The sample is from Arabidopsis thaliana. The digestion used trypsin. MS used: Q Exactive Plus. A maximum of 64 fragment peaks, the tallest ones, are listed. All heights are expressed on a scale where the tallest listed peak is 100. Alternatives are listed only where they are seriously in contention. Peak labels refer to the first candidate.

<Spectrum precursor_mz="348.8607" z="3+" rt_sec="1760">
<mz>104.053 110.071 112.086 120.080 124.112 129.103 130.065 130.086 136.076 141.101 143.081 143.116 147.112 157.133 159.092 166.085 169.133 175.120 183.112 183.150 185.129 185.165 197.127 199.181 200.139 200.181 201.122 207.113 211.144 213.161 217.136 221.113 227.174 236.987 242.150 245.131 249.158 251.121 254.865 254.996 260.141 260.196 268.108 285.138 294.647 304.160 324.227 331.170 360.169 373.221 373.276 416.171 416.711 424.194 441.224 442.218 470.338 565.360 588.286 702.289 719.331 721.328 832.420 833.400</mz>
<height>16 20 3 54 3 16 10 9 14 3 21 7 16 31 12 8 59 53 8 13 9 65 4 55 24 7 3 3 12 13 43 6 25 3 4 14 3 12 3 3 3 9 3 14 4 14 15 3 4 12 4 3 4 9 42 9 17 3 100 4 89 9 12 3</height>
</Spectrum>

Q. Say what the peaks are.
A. y1+ +R = 175.120, y2+ +E = 304.160, y3+ +H = 441.224, y3++ = 221.113, y4+ +F = 588.286, y4++ = 294.647, y5+ +M = 719.331, y5++ = 360.169, y6+ +L = 832.420, y6++ = 416.711, b2+ +VL = 213.161, y3-NH3+ = 424.194, y5-NH3+ = 702.289, a2+ = 185.165, LL-CO internal = 199.181, LM-CO internal = 217.136, LL internal = 227.174, LM internal = 245.131, FH internal = 285.138, Imm-M = 104.053, Imm-H = 110.071, Imm-R-NH3 = 112.086, Imm-F = 120.080

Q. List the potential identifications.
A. VLLMFHER, probability 99%